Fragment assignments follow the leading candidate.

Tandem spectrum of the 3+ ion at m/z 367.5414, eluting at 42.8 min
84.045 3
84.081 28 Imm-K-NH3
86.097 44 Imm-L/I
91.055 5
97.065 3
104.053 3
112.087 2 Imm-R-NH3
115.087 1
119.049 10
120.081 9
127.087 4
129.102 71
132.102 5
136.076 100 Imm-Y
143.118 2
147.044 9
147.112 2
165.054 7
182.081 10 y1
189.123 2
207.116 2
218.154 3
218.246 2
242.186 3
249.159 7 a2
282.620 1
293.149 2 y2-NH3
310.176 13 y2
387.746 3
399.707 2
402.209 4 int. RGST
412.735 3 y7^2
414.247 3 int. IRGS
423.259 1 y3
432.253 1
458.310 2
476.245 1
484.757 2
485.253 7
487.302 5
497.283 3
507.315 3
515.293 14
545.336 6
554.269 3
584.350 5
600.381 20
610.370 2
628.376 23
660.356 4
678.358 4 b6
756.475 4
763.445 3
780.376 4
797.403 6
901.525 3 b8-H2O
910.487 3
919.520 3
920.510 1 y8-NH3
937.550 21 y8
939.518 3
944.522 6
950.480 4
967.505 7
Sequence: YIRGSTIKY, 99%
Modifications: none
Elemental formula: C51H81N13O14
Theoretical neutral mass: 1099.6026 Da
Precursor mass error: -0.2 ppm
Backbone bonds with an ion: 5 of 8
Source protein: U6 snRNA-associated Sm-like protein LSm4 (LSM4, Q9Y4Z0)
Protein positions: 60-68
Protein's organism: Homo sapiens
Measured neutral mass: 1099.602 Da
Residues the ladder does not order: R3-T6

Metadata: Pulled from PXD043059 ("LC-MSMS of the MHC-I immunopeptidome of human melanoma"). Taxonomy: Homo sapiens. Conditions of this sample: extract: MHC class I immunoprecipitated peptides. The spectra come from peptides that were not subjected to protease digestion. These spectra were measured on orbitrap.